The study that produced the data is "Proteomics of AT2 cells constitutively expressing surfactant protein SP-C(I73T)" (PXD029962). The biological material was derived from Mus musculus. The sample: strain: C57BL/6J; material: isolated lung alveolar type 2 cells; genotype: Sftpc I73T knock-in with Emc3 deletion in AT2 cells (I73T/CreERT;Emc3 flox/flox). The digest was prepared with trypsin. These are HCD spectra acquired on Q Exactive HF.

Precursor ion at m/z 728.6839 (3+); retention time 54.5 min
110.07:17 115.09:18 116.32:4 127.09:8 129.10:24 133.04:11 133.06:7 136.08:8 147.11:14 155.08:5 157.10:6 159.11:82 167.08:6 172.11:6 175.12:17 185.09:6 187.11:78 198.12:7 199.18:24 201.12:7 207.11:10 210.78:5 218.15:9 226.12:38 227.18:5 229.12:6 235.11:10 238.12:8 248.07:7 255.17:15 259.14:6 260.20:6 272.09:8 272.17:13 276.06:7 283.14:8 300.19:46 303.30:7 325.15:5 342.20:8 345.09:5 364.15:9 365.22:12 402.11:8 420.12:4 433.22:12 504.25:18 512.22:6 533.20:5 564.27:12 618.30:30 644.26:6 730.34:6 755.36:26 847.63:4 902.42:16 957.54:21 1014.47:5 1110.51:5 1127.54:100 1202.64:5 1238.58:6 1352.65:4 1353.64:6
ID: SVIIDC[+57.0215]SGPQPQFHNAGSNR (confidence 99%)
Calculated monoisotopic mass: 2183.0178 Da | Explained intensity: 68% | Measured neutral mass: 2183.030 Da
Matched peaks: 110.07 [imm. H]; 127.09 [internal GP-CO]; 133.04 [imm. C(cam)]; 155.08 [internal GP]; 159.11 [a2]; 175.12 [y1]; 187.11 [b2]; 198.12 [internal PQ-CO]; 199.18 [internal II-CO]; 201.12 [internal ID-CO]; 226.12 [internal PQ]; 227.18 [internal II]; 229.12 [internal ID]; 248.07 [internal C[+57.0215]S]; 276.06 [internal DC[+57.0215]]; 283.14 [internal GPQ]; 300.19 [b3]; 342.20 [internal IID]; 420.12 [internal DC[+57.0215]SG]; 433.22 [y4]; 504.25 [y5]; 564.27 [y10^2]; 618.30 [y6]; 755.36 [y7]; 902.42 [y8]; 1110.51 [y10-NH3]; 1127.54 [y10]; 1238.58 [y11-NH3]; 1352.65 [y12]; 1353.64 [y12 iso1]